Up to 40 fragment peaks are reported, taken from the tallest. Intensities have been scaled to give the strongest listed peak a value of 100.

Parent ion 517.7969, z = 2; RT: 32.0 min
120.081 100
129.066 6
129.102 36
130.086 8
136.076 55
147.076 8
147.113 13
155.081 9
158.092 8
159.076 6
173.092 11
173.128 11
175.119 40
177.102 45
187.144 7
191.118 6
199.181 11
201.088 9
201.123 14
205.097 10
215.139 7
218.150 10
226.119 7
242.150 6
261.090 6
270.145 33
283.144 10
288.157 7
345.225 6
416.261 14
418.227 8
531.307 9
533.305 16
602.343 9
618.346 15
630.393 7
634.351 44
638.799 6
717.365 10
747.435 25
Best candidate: SSLLTSVATR
Confidence: 0.80
Measured neutral mass: 1033.579 Da
Peak labels:
  147.076 a2
  158.092 y1-NH3
  175.119 y1
  270.145 b3-H2O
  288.157 b3
  533.305 y5
  634.351 y6
  747.435 y7

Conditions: The origin of the sample is Mus musculus. Kidney mitochondrial membranes (20 µg) digested with trypsin in 0.5% deoxycholate for 48 h; deoxycholate removed by ethyl acetate extraction; nano C18 reverse-phase LC, 84 min gradient; Q Exactive Plus, HCD top-10 DDA, label-free. Sample conditions: material: kidney mitochondrial membranes; genotype: Ndufs4 knockout (-/-); health: Leigh syndrome model; time: age 4-5 weeks. Proteins were subjected to digestion with trypsin. Precursor fragmentation: HCD.